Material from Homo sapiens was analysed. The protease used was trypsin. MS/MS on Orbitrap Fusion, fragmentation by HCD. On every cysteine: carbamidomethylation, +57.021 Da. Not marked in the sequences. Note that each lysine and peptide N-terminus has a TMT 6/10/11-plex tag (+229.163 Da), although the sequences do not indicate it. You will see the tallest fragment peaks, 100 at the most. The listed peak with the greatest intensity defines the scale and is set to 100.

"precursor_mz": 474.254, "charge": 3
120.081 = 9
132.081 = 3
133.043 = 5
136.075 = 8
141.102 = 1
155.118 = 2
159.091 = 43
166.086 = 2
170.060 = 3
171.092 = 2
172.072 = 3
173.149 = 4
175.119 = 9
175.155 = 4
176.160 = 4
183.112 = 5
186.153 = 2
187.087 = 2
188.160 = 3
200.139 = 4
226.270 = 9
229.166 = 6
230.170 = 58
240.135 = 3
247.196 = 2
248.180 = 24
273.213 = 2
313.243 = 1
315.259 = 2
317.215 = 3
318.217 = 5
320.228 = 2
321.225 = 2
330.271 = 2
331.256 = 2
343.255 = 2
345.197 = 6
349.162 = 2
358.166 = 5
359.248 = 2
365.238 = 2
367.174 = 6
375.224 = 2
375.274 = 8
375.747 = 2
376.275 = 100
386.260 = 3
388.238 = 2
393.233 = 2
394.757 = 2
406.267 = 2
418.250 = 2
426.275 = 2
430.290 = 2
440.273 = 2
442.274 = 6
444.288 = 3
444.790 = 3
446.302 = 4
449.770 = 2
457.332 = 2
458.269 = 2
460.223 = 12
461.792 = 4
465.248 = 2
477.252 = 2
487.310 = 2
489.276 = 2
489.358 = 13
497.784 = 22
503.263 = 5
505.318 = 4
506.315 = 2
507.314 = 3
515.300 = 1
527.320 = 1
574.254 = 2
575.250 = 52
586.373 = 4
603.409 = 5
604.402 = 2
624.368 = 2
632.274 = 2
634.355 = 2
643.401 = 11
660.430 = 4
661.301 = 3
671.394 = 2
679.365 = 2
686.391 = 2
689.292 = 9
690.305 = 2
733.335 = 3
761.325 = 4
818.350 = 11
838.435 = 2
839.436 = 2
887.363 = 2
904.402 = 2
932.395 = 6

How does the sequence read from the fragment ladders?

The precursor is at m/z 474.254, its charge is 3+, and its neutral mass is 1419.740 Da.

b ions, from the N-terminus, starting at a proton (1.007):
b1 345.197: +344.190 = D with the terminal +229.16
b2 460.223: +115.026 = D
b3 575.250: +115.027 = D
b4 761.325: +186.075 = W
b5 818.350: +57.025 = G
b6 932.395: +114.045 = N
From: last b ion; to: whole peptide (MH+ - H2O); difference: 470.34 = possibly K(+229.16) + L/I

Combined: DDDWGN<gap 470.34>. These steps give only the mass of each gap.

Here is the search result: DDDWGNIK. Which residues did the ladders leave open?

470.34: IK(tmt), 470.342 by calculation
Calculated mass 1419.740 Da; observed 1419.740 Da.

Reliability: near certain, 99%
Assigned peaks:
  376.275 y_1
  489.358 y_2
  345.197 b_1
  460.223 b_2
  575.250 b_3
  761.325 b_4
  818.350 b_5
  932.395 b_6
  359.248 y_1-NH3
  586.373 y_3-NH3
  643.401 y_4-NH3
  733.335 a_4
  904.402 a_6
  172.072 int. GN
  159.091 Imm-W
  230.170 whole tag